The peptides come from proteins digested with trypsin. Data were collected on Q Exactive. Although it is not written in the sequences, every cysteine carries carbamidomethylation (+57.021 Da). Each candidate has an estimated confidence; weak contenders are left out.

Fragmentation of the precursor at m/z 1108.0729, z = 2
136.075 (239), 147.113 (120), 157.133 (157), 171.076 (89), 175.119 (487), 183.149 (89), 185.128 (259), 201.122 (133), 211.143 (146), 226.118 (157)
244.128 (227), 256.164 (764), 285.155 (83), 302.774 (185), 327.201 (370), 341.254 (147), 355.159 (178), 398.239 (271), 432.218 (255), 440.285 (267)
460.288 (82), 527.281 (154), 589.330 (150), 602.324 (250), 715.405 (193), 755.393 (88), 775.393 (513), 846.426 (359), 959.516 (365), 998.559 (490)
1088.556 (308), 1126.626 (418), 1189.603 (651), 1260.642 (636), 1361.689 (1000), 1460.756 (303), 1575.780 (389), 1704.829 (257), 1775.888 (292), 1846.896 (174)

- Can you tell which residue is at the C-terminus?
  R, that is, arginine.

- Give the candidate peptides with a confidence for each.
  #1 LAALAAEDVTATELAGEEITAR (99%)

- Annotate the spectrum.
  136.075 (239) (unknown), 147.113 (120) (unknown), 157.133 (157) (a2), 171.076 (89) (unknown), 175.119 (487) (y1), 183.149 (89) (unknown), 185.128 (259) (b2), 201.122 (133) (int(VT)), 211.143 (146) (unknown), 226.118 (157) (unknown)
244.128 (227) (unknown), 256.164 (764) (b3), 285.155 (83) (unknown), 302.774 (185) (unknown), 327.201 (370) (int(AALA)), 341.254 (147) (unknown), 355.159 (178) (unknown), 398.239 (271) (unknown), 432.218 (255) (unknown), 440.285 (267) (b5)
460.288 (82) (y4), 527.281 (154) (unknown), 589.330 (150) (y5), 602.324 (250) (unknown), 715.405 (193) (unknown), 755.393 (88) (b8), 775.393 (513) (y7), 846.426 (359) (y8), 959.516 (365) (y9), 998.559 (490) (unknown)
1088.556 (308) (y10), 1126.626 (418) (unknown), 1189.603 (651) (y11), 1260.642 (636) (y12), 1361.689 (1000) (y13), 1460.756 (303) (y14), 1575.780 (389) (y15), 1704.829 (257) (y16), 1775.888 (292) (unknown), 1846.896 (174) (y18)

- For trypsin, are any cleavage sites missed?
  There are none.